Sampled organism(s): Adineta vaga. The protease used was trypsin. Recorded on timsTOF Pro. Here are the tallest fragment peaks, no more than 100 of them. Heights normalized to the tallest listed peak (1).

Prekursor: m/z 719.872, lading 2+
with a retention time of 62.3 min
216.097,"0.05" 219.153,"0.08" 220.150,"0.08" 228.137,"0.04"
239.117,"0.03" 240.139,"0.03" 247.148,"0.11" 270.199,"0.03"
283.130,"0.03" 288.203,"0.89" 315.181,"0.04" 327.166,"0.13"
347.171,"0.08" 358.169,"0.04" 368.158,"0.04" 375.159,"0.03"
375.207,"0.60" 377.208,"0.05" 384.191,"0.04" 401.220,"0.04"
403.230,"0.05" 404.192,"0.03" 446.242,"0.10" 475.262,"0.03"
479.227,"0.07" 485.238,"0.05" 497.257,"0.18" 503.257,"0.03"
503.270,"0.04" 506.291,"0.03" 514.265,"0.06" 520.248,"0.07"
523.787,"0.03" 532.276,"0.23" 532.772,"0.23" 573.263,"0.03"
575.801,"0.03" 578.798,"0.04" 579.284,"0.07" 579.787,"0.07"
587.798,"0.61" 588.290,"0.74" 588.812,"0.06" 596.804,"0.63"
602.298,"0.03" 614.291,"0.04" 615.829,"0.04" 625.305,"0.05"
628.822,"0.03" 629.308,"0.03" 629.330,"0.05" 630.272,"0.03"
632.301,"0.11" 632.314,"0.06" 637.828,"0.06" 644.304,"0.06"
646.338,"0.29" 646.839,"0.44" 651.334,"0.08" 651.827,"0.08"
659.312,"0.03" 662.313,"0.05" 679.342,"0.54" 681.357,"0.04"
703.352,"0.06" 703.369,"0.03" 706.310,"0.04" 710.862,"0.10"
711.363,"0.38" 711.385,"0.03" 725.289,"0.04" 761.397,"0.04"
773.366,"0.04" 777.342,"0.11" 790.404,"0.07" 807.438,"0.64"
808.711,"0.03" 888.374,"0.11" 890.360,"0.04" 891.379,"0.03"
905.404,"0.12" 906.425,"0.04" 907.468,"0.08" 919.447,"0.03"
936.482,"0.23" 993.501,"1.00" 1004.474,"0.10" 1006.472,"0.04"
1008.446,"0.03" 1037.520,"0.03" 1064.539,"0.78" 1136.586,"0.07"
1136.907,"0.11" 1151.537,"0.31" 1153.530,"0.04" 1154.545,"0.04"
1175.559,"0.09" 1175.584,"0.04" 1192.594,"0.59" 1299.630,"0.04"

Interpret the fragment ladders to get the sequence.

A neutral mass of 1437.729 Da follows from the precursor at m/z 719.872 with charge 2+.

y ladder, starting at 19.018 for water plus a proton, read from the C-terminus:
y2 288.203: +269.185 = possibly L/I + R
y3 403.230: +115.027 = D
y4 532.276: +129.046 = E
y5 679.342: +147.066 = F
y6 807.438: +128.096 = K
y7 936.482: +129.044 = E
y8 993.501: +57.019 = G
y9 1064.539: +71.038 = A
y10 1192.594: +128.055 = Q
The gap from the last y ion to the whole peptide (MH+) is 246.14, which corresponds to possibly F + V

Take a proton (1.007) as the start and read the b series from the N-terminus:
b2 247.148: +246.141 = possibly F + V
b3 375.207: +128.059 = Q
b4 446.242: +71.035 = A
b5 503.257: +57.015 = G
b6 632.301: +129.044 = E
b8 907.468: +275.167 = possibly F + K
b10 1151.537: +244.069 = possibly D + E, or M(+15.99) + P
Last b ion to whole peptide (MH+, less water): 269.19 = possibly L/I + R

Result: <246.141>QAGEKFED<269.185>, incomplete where a mass is shown.

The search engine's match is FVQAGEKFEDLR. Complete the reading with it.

The gap of 246.141 is FV, calculated 246.137.
The gap of 269.185 is LR, calculated 269.185.
Whole peptide: calculated 1437.725 Da, measured 1437.729.

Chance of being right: 99%
Fragment assignments: y8 at 993.501, y2 at 288.203, y9 at 1064.539, y10-NH3 2+ at 588.290, y6 at 807.438, y10 2+ at 596.804, y10-H2O 2+ at 587.798, b3 at 375.207, y10 at 1192.594, y5 at 679.342, y11 2+ iso1 at 646.839, precursor-NH3 2+ at 711.363, b10 at 1151.537, y11 2+ at 646.338, y9 2+ at 532.772, y7 at 936.482, y4 at 532.276, y8 2+ at 497.257, b6 at 632.301, b2 at 247.148, b4 at 446.242, precursor-H2O 2+ at 710.862, y10-NH3 at 1175.559, a2 at 219.153, b8 at 907.468, y6-NH3 at 790.404, y11-NH3 2+ at 637.828, y4-H2O at 514.265, y3 at 403.230, y5-NH3 at 662.313, b6-H2O at 614.291, y7-NH3 at 919.447, b5 at 503.257